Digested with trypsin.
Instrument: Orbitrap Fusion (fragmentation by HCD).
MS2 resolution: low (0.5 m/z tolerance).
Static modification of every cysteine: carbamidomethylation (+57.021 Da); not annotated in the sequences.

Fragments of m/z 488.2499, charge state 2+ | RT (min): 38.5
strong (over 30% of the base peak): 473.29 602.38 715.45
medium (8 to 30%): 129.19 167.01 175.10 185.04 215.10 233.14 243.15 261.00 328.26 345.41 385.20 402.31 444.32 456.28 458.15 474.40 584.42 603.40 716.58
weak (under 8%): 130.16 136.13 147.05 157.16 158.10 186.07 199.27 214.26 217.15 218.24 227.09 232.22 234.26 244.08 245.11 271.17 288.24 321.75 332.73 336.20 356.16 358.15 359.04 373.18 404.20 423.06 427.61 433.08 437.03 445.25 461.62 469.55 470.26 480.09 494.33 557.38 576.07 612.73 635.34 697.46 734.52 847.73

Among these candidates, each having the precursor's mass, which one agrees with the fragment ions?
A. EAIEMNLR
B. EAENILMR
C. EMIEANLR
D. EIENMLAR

C
The b and y ion matches total 3 for A, 3 for B, 8 for C and 3 for D.

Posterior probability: 99%
Identified fragments: y1-H2O (157.16); y1 (175.10); a2 (233.14); b2-H2O (243.15); b2 (261.00); y2-NH3 (271.17); y2 (288.24); b3-H2O (356.16); y3-NH3 (385.20); y3 (402.31); y4-NH3 (456.28); y4 (473.29); y4 isotope (474.40); y5-H2O (584.42); y5 (602.38); y5 isotope (603.40); y6-H2O (697.46); y6 (715.45); y6 isotope (716.58)